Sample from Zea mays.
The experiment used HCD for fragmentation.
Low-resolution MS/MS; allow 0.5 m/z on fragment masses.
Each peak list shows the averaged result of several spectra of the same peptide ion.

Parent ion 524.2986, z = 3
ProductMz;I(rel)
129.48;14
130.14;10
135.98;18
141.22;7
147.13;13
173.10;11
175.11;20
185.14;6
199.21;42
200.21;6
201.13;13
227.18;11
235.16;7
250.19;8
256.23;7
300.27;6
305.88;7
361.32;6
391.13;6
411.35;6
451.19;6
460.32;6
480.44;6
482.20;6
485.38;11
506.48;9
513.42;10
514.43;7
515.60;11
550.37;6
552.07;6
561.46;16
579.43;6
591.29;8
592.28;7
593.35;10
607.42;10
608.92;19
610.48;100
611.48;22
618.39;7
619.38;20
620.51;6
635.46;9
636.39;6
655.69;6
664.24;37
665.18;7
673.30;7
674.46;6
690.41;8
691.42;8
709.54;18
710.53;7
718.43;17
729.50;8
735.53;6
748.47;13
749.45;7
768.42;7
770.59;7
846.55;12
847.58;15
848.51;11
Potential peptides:
  LLQGANQHVPPQLR - 99%
Intensity explained: 38%
Explained peaks: 175.11 is y(1), 199.21 is a(2), 227.18 is b(2), 513.42 is y(4), 579.43 is b(6)-H2O, 593.35 is y(5)-NH3, 608.92 is y(11)²⁺, 610.48 is y(5), 611.48 is y(5) isotope, 709.54 is y(6), 710.53 is y(6) isotope, 729.50 is y(13)²⁺, 846.55 is y(7)